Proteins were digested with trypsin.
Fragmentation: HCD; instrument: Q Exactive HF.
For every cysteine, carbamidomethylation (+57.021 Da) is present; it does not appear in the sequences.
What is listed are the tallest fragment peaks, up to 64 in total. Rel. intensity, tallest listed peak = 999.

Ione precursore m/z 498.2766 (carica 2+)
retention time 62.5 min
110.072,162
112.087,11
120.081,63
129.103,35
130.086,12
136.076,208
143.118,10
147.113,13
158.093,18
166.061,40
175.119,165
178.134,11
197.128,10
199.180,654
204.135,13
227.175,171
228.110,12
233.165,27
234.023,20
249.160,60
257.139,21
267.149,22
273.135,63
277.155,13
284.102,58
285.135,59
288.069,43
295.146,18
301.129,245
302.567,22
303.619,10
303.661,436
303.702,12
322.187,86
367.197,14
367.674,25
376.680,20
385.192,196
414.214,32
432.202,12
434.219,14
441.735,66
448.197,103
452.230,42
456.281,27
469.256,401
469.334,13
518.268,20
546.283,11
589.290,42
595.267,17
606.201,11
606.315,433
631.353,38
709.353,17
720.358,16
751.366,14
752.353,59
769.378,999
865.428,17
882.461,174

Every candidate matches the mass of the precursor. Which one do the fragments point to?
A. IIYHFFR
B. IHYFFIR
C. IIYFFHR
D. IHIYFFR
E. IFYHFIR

IIYHFFR, candidate A.

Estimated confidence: 99%
Fragment matches: 769.378 y5, 199.180 a2, 303.661 y4²⁺, 606.315 y4, 469.256 y3, 301.129 internal YH, 136.076 imm. Y, 385.192 y5²⁺, 882.461 y6, 227.175 b2, 175.119 y1, 110.072 imm. H, 448.197 internal YHF, 322.187 y2, 441.735 y6²⁺, 120.081 imm. F, 273.135 internal YH-CO, 249.160 internal IY-CO, 285.135 internal HF, 752.353 y5-NH3, 452.230 y3-NH3, 589.290 y4-NH3, 414.214 internal IYH, 257.139 internal HF-CO, 376.680 y5-NH3²⁺, 158.093 y1-NH3, 295.146 y4-NH3²⁺, 595.267 internal YHFF, 865.428 y6-NH3, 277.155 internal IY, 432.202 internal HFF, 112.087 imm. R-NH3